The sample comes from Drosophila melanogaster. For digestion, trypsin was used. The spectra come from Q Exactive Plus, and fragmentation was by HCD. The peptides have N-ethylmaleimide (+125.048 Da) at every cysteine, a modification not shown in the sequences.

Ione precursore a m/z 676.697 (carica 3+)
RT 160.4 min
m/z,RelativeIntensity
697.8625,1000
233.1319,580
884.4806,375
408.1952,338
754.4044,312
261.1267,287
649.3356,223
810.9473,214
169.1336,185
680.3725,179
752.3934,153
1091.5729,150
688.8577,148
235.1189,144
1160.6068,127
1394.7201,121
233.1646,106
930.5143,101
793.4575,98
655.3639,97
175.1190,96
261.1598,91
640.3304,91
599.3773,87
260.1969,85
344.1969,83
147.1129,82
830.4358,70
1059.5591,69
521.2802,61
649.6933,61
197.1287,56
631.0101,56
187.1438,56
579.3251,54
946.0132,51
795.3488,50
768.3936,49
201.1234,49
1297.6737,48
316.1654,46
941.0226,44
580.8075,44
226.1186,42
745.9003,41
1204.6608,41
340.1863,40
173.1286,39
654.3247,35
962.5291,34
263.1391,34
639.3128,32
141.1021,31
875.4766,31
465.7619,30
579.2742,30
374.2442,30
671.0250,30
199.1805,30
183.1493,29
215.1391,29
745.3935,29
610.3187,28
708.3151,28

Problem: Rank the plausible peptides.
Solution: M(ox)LFILPHTEHLTGYALR (0.99)

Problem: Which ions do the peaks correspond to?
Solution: 175.1190 (y1), 187.1438 (internal LT-CO), 197.1287 (b2-CH4SO), 215.1391 (internal LT), 233.1319 (a2), 233.1646 (internal LF-CO), 235.1189 (internal PH), 261.1267 (b2), 261.1598 (internal LF), 344.1969 (b3-CH4SO), 374.2442 (internal LFI), 408.1952 (b3), 465.7619 (y8(2+)), 521.2802 (b4), 579.3251 (y5), 580.8075 (y10(2+)), 640.3304 (y11-H2O(2+)), 649.3356 (y11(2+)), 655.3639 (p-CH4SO(3+)), 671.0250 (p-NH3(3+)), 680.3725 (y6), 688.8577 (y12-H2O(2+)), 697.8625 (y12(2+)), 745.3935 (y13-H2O(2+)), 745.9003 (y13-H2O(2+)+i), 754.4044 (y13(2+)), 793.4575 (y7), 810.9473 (y14(2+)), 875.4766 (y15-H2O(2+)), 884.4806 (y15(2+)), 930.5143 (y8), 941.0226 (y16(2+)), 1059.5591 (y9), 1160.6068 (y10), 1297.6737 (y11), 1394.7201 (y12)

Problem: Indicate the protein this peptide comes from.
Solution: Trafficking protein particle complex subunit 11 (gry, Q8IRE3), residues 174 to 190; number of other genes with the same peptide: 1.